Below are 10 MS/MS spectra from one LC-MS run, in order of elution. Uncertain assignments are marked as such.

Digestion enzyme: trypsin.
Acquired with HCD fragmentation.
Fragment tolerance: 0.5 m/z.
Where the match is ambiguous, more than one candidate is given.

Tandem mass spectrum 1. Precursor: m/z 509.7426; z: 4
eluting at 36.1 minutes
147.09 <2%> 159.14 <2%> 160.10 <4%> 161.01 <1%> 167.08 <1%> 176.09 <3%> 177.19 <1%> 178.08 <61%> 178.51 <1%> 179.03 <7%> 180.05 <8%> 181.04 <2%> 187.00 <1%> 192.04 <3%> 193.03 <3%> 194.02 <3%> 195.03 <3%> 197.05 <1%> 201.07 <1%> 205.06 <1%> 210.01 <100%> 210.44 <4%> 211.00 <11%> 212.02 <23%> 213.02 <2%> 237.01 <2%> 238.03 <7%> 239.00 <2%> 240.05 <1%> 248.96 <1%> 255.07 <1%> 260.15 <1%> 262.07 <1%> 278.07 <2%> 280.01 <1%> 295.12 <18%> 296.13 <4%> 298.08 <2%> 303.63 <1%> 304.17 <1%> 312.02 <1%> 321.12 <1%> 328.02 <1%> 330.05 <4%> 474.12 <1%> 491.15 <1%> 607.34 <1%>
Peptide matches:
  QQTEHAVEGDC[Carbamidomethyl]DIH[Carbamidomethyl]VLK: 10%
  QQTEH[Carbamidomethyl]AVEGDC[Carbamidomethyl]DIHVLK: 10%
  QQTEHAVE[Carbamidomethyl]GDC[Carbamidomethyl]DIHVLK: 5%
Positional isomers that this scan does not fully resolve.
Fragment matches for the leading candidate: 330.05 (a3), 180.05 (y3^2 or b3^2)

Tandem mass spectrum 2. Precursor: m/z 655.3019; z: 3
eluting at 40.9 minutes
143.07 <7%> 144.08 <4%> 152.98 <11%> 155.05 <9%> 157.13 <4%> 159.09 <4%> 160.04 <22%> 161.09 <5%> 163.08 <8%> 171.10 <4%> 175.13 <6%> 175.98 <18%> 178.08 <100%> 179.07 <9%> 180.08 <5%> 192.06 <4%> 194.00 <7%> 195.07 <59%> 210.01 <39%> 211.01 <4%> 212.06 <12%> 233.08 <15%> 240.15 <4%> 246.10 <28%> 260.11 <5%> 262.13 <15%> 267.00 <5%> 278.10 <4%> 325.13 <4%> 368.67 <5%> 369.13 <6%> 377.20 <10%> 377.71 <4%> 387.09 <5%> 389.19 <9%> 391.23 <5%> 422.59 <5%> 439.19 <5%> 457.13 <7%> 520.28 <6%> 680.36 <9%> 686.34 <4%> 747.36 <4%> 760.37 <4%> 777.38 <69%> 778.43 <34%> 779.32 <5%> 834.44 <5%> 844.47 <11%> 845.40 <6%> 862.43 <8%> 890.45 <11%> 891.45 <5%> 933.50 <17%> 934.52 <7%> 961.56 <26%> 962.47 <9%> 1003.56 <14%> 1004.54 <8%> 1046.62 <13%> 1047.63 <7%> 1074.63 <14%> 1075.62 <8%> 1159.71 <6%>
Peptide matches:
  [Carbamidomethyl]-QRGESC[Carbamidomethyl]SVLLPC[Carbamidomethyl]EESR: 55%
  QRGE[Carbamidomethyl]SC[Carbamidomethyl]SVLLPC[Carbamidomethyl]EESR: 15%
Positional isomers that this scan does not fully resolve.
Fragment matches for the leading candidate: 175.13 (y1 +R), 262.13 (y2 +S), 391.23 (y3 +E), 520.28 (y4 +E), 680.36 (y5 +C[Carbamidomethyl]), 777.38 (y6 +P), 389.19 (y6^2), 890.45 (y7 +L), 1003.56 (y8 +L), 862.43 (b7), 961.56 (b8 +V), 1074.63 (b9 +L), 157.13 (y1-18), 760.37 (y6-17), 325.13 (b2-17), 844.47 (b7-18), 747.36 (a6), 834.44 (a7), 933.50 (a8), 778.43 (y6 13C), 891.45 (y7 13C), 962.47 (b8 13C), 1004.54 (y8 13C), 1075.62 (b9 13C)

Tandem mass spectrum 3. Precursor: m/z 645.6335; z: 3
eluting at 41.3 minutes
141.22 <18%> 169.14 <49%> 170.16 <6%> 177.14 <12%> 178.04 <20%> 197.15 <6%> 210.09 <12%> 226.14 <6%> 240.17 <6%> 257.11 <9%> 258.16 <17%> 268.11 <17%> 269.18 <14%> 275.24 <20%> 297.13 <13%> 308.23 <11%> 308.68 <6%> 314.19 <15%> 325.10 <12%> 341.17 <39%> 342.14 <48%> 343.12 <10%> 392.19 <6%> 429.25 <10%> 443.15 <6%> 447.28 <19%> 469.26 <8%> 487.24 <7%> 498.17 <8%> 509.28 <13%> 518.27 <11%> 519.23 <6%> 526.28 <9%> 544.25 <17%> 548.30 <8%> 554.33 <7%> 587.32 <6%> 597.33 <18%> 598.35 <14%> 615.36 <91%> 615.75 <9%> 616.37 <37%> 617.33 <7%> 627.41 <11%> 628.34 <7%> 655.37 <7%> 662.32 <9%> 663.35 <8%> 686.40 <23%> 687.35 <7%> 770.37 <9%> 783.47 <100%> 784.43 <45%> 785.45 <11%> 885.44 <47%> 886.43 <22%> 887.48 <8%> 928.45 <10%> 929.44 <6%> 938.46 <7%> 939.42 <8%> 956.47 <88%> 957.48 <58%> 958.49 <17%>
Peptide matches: no peptide assigned

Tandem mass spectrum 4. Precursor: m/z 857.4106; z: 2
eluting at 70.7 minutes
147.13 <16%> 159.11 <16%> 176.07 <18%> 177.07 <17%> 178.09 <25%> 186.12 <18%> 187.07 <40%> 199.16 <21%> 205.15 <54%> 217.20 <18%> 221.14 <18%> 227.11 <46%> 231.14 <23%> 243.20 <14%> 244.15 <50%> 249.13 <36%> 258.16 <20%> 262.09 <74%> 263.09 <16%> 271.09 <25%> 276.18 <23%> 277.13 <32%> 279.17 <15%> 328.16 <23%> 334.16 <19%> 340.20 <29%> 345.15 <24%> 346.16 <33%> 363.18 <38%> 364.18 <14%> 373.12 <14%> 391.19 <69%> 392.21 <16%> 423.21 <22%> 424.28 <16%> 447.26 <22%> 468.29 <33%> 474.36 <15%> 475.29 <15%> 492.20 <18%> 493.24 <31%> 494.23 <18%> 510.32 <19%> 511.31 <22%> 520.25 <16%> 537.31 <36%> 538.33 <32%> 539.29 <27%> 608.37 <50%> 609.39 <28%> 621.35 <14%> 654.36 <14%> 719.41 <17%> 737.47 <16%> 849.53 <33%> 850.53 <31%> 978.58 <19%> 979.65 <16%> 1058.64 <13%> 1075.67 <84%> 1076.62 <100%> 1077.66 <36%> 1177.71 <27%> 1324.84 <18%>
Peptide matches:
  FGGEFTPELQANFQ[Deamidated]K: 98%
Fragment matches: 147.13 (y1 +K), 276.18 (y2 +Q[Deamidated]), 423.21 (y3 +F), 537.31 (y4 +N), 608.37 (y5 +A), 849.53 (y7 +LQ), 978.58 (y8 +E), 1075.67 (y9 +P), 205.15 (b2 +FG), 262.09 (b3 +G), 391.19 (b4 +E), 1177.71 (b11), 258.16 (y2-18), 719.41 (y6-17), 187.07 (b2-18), 244.15 (b3-18), 373.12 (b4-18), 621.35 (b6-18), 363.18 (a4), 510.32 (a5), 520.25 (b5-18 or y4-17), 392.21 (b4 13C)

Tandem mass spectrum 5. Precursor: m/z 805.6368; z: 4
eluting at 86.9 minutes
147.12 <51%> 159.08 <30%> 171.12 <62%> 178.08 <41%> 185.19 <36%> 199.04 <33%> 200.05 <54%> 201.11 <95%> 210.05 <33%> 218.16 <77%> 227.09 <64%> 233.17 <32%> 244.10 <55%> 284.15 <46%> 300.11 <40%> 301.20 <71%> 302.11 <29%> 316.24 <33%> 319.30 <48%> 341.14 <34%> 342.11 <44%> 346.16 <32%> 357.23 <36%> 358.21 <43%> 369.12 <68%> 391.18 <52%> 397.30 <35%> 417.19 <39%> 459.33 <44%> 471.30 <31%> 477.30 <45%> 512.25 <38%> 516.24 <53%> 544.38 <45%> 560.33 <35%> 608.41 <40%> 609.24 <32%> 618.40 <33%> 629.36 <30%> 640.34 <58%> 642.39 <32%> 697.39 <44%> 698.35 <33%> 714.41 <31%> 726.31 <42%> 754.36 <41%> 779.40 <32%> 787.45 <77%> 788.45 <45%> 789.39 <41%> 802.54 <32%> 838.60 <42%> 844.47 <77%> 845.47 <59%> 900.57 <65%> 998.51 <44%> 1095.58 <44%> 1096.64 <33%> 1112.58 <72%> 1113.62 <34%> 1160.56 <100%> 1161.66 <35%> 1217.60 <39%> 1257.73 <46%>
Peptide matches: none found

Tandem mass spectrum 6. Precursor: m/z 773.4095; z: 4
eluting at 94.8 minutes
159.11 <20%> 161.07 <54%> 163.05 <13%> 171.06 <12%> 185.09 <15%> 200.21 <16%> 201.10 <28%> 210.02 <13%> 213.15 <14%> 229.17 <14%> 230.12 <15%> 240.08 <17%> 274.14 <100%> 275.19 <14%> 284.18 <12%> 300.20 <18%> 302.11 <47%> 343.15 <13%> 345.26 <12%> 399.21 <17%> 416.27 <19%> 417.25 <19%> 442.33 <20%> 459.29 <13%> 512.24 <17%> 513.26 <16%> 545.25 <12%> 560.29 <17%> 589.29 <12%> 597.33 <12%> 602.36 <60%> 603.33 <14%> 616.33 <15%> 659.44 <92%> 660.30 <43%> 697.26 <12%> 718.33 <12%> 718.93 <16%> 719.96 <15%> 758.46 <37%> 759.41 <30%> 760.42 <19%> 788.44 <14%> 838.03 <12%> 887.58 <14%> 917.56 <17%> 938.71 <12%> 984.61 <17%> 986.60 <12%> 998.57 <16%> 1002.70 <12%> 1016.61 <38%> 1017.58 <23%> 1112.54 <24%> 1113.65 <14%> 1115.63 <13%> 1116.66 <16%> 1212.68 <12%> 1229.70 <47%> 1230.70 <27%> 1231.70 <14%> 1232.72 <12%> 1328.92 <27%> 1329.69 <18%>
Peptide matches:
  [Carbamidomethyl]-MLSAEEKASVLSLFAKVNVEEVGGEALGR: 55%
  M[Carbamidomethyl]LSAEEKASVLSLFAKVNVEEVGGEALGR: 20%
Positional isomers that this scan does not fully resolve.
Fragment matches for the leading candidate: 345.26 (y3 +LGR), 416.27 (y4 +A), 545.25 (y5 +E), 602.36 (y6 +G), 659.44 (y7 +G), 758.46 (y8 +V), 887.58 (y9 +E), 1016.61 (y10 +E), 1115.63 (y11 +V), 1229.70 (y12 +N), 838.03 (y16^2), 589.29 (b5), 718.33 (b6 +E), 917.56 (b8 +KA), 459.29 (b8^2), 998.57 (y10-18), 1212.68 (y12-17), 284.18 (b2-18), 442.33 (b4-18), 161.07 (a1), 274.14 (a2), 302.11 (b2 or y6^2), 603.33 (y6 13C), 660.30 (y7 13C), 1017.58 (y10 13C), 1230.70 (y12 13C)

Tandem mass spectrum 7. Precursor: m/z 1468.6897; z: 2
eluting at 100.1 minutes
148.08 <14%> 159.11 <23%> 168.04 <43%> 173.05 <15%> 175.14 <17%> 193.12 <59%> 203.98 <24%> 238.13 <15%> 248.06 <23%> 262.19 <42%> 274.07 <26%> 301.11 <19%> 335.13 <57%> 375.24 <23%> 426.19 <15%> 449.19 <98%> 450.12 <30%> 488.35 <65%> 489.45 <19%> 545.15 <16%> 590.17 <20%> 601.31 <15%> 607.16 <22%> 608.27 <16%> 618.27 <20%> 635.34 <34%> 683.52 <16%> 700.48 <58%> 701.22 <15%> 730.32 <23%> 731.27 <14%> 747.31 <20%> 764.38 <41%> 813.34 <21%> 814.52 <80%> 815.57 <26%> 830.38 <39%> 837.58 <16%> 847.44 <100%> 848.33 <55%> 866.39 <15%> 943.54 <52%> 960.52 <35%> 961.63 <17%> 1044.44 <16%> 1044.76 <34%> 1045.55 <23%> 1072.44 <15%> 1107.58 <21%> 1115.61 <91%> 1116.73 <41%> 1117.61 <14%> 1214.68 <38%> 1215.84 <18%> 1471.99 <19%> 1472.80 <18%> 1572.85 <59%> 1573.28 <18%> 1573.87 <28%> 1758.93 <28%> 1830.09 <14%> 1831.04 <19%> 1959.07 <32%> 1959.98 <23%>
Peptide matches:
  [Carbamidomethyl]-YNNWETIEAWTEQVATENPDLISR: 65%
Fragment matches: 175.14 (y1 +R), 262.19 (y2 +S), 375.24 (y3 +I), 488.35 (y4 +L), 700.48 (y6 +PD), 814.52 (y7 +N), 943.54 (y8 +E), 1044.76 (y9 +T), 1115.61 (y10 +A), 1214.68 (y11 +V), 1471.99 (y13 +EQ), 1572.85 (y14 +T), 1758.93 (y15 +W), 1830.09 (y16 +A), 1959.07 (y17 +E), 335.13 (b2 +[Carbamidomethyl]-YN), 449.19 (b3 +N), 635.34 (b4 +W), 764.38 (b5 +E), 1107.58 (b8 +TIE), 683.52 (y6-17), 618.27 (b4-17), 747.31 (b5-17), 847.44 (b6-18), 960.52 (b7-18), 193.12 (a1), 159.11 (Imm-W), 450.12 (b3 13C), 489.45 (y4 13C), 815.57 (y7 13C), 848.33 (b6-18 13C), 961.63 (b7-18 13C), 1116.73 (y10 13C), 1215.84 (y11 13C), 1472.80 (y13 13C), 1831.04 (y16 13C), 1959.98 (y17 13C)

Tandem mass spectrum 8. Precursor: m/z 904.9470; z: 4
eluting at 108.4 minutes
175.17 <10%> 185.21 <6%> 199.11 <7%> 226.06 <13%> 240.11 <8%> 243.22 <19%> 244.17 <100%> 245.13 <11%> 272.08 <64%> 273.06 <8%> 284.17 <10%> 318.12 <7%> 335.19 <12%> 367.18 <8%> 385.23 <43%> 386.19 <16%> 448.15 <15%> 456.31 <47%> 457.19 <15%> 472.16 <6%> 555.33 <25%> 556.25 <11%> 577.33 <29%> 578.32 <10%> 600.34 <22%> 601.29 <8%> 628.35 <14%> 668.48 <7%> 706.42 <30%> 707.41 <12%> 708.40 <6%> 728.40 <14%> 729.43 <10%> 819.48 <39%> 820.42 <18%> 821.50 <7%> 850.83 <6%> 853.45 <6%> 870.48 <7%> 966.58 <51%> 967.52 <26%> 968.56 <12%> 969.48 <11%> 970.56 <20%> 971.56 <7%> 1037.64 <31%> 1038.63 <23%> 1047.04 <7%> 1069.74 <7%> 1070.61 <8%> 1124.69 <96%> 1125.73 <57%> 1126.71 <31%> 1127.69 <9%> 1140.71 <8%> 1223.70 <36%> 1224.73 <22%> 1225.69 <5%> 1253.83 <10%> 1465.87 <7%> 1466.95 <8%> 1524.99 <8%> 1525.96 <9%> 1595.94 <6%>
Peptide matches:
  [Carbamidomethyl]-DVLAVIEKPTGSEQPAGC[Carbamidomethyl]LENQVSAFLEEIC[Carbamidomethyl]R: 65%
  D[Carbamidomethyl]VLAVIEKPTGSEQPAGC[Carbamidomethyl]LENQVSAFLEEIC[Carbamidomethyl]R: 10%
Positional isomers that this scan does not fully resolve.
Fragment matches for the leading candidate: 175.17 (y1 +R), 335.19 (y2 +C[Carbamidomethyl]), 448.15 (y3 +I), 577.33 (y4 +E), 706.42 (y5 +E), 819.48 (y6 +L), 966.58 (y7 +F), 1037.64 (y8 +A), 1124.69 (y9 +S), 1223.70 (y10 +V), 1465.87 (y12 +NQ), 1047.04 (y18^2), 272.08 (b2 +[Carbamidomethyl]-DV), 385.23 (b3 +L), 456.31 (b4 +A), 555.33 (b5 +V), 668.48 (b6 +I), 1524.99 (b14), 318.12 (y2-17), 367.18 (b3-18), 244.17 (a2), 386.19 (b3 13C), 457.19 (b4 13C), 556.25 (b5 13C), 578.32 (y4 13C), 707.41 (y5 13C), 820.42 (y6 13C), 967.52 (y7 13C), 1038.63 (y8 13C), 1125.73 (y9 13C), 1224.73 (y10 13C), 1525.96 (b14 13C)

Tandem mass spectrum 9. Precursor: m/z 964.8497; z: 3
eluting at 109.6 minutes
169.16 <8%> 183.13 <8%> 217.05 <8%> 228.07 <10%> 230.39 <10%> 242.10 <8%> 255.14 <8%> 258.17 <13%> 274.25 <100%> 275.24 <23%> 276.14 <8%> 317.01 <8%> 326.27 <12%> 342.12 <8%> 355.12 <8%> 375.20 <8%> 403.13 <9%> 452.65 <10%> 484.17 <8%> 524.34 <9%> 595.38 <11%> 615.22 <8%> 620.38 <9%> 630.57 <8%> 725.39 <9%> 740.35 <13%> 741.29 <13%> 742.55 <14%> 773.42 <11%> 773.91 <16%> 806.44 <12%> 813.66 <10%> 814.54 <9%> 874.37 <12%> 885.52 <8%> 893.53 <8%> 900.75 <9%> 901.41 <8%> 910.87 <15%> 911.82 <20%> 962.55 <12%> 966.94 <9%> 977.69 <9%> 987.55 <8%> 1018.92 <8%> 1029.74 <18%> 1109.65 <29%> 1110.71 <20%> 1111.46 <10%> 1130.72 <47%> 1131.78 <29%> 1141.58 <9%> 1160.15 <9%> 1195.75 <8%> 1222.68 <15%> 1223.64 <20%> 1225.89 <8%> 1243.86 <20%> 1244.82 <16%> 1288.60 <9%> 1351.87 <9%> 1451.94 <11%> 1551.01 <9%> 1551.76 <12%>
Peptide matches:
  VN[Ammonia-loss]GRPLADSSELQEAVLTESALLLEVR: 70%
Fragment matches: 274.25 (y2 +VR), 742.55 (y6), 813.66 (y7 +A), 900.75 (y8 +S), 1029.74 (y9 +E), 1130.72 (y10 +T), 1243.86 (y11 +L), 620.38 (b6), 806.44 (b8 +AD), 893.53 (b9 +S), 1109.65 (b11 +SE), 1222.68 (b12 +L), 740.35 (b14^2 +QE), 1225.89 (y11-18), 962.55 (b10-18), 169.16 (a2), 1110.71 (b11 13C), 1131.78 (y10 13C), 1244.82 (y11 13C)

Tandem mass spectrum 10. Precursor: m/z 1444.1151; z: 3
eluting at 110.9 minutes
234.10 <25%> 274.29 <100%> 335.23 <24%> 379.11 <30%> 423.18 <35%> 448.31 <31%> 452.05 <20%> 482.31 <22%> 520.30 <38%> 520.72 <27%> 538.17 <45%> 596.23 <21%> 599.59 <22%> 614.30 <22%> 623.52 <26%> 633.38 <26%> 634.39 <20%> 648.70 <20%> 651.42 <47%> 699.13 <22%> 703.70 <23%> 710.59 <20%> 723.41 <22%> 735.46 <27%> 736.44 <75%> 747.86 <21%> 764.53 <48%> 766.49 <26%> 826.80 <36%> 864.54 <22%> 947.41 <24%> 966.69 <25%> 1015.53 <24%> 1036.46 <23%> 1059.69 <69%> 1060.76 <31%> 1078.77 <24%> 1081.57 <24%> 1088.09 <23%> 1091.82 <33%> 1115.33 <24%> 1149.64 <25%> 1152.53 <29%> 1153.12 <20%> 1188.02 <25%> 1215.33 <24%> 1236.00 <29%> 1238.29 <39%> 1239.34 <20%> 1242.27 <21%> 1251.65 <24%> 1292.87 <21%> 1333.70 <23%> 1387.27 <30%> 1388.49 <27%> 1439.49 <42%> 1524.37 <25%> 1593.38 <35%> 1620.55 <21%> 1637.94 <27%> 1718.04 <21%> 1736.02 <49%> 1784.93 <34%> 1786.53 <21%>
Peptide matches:
  LLSHSLLVTLAC[Carbamidomethyl]HLPNDFTPAVHASLDKFLANVSTVLTSK: 90%
Fragment matches: 234.10 (y2 +SK), 335.23 (y3 +T), 448.31 (y4 +L), 274.29 (y5^2 +V), 735.46 (y7 +ST), 1015.53 (y19^2), 651.42 (b6), 764.53 (b7 +L), 723.41 (b13^2), 520.30 (b5-18), 633.38 (b6-18), 1059.69 (b10-18), 1637.94 (b15-18), 1060.76 (b10-18 13C)